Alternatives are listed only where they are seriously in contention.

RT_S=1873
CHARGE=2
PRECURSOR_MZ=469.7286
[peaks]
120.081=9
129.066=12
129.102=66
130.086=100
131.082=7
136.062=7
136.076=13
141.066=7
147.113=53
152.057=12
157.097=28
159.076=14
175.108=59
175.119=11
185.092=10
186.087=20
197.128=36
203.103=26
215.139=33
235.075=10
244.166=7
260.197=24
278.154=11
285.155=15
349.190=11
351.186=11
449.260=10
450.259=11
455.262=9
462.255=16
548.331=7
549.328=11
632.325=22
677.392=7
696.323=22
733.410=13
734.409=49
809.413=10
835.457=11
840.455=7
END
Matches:
1. EISM(ox)SDLK (99%)
Matched intensity: 42%
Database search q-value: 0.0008
Protein's organism: Homo sapiens
Stretches of unproven order: S3-M4, S5-D6
Explained peaks: 147.113 y1; 260.197 y2; 462.255 y4; 696.323 y6; 809.413 y7; 129.102 y1-H2O; 130.086 y1-NH3; 632.325 y6-CH4SO; 215.139 a2

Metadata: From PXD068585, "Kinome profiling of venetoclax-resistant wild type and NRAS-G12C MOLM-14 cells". The sample originates from Homo sapiens. Sample details: strain: MOLM-14; material: cells; genotype: NRAS G12C; extract: multiplexed kinase inhibitor bead enrichment. The protease used was trypsin. Instrument and fragmentation method: Q Exactive HF, HCD.